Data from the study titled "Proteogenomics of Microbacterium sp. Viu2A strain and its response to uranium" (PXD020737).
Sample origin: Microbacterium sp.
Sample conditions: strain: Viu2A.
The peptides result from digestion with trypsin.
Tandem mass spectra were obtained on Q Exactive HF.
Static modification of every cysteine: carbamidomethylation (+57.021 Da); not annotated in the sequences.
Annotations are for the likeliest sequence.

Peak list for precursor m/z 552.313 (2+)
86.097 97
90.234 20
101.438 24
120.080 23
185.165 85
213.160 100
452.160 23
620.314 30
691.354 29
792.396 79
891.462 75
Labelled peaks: 620.314 = y6 | 691.354 = y7 +A | 792.396 = y8 +T | 891.462 = y9 +V | 213.160 = b2 +LV | 185.165 = a2 | 86.097 = Imm-L/I | 120.080 = Imm-F
Rank 1: LVVTASGGPFR (probable)
Bond coverage: 4 of 10
Measured neutral mass: 1102.611 Da